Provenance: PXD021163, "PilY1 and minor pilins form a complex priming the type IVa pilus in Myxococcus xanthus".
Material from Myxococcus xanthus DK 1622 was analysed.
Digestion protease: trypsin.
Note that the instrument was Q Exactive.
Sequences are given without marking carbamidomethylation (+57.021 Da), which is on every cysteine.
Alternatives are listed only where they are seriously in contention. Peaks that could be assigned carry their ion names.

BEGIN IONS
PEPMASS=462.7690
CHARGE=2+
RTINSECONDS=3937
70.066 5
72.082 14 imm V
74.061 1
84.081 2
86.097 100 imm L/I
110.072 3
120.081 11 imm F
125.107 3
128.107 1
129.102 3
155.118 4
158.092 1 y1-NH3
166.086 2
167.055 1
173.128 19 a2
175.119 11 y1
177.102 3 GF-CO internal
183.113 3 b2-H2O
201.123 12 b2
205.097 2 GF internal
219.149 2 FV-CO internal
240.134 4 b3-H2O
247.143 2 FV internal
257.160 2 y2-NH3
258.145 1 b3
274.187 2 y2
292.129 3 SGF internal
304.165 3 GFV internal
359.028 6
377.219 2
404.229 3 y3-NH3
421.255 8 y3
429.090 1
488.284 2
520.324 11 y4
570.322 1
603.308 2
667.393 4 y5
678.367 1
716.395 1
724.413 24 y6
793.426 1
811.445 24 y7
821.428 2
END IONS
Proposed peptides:
1) LSGFVFVR (99%)
Modified residues: none; Share of listed intensity explained: 86%; Protein match: Suppressor of fused-like domain-containing protein (MXAN_0315, Q1DFH8); Species: Myxococcus xanthus